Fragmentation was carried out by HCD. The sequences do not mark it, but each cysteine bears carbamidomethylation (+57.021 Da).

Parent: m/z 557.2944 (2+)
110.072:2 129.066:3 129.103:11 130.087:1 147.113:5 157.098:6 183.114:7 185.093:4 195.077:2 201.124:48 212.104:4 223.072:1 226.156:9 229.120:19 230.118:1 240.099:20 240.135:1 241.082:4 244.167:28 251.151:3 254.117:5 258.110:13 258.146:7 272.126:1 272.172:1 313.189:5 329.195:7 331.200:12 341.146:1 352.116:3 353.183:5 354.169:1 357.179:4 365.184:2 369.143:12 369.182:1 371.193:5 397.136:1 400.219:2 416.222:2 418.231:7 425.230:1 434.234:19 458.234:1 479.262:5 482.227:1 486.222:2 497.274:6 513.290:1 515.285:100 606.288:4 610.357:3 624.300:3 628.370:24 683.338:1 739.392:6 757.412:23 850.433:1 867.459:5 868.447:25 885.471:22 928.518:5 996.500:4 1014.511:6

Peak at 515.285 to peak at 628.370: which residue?
Measured gap 113.085 versus residue mass 113.084: a match to leucine or isoleucine (L/I).

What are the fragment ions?
mz,ion
147.113,y1 +K
244.167,y2 +P
331.200,y3 +S
418.231,y4 +S
515.285,y5 +P
258.146,y5^2
628.370,y6 +L
757.412,y7 +E
885.471,y8 +Q
1014.511,y9 +E
229.120,b2 +VE
357.179,b3 +Q
486.222,b4 +E
129.103,y1-H2O
130.087,y1-NH3
226.156,y2-H2O
313.189,y3-H2O
400.219,y4-H2O
497.274,y5-H2O
610.357,y6-H2O
867.459,y8-H2O
868.447,y8-NH3
434.234,y8-H2O^2
996.500,y9-H2O
201.124,a2
157.098,internal PS-CO
185.093,internal PS
240.099,internal EQ-H2O
254.117,internal PSS-H2O
258.110,internal EQ
272.126,internal PSS
353.183,internal QEL-H2O
369.182,internal PSSP
371.193,internal QEL

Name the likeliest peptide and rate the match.
#1 VEQELPSSPK (prob. 99%)

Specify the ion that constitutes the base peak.
m/z 515.285 represents y5, namely the last 5 residues (PSSPK), charge 1+.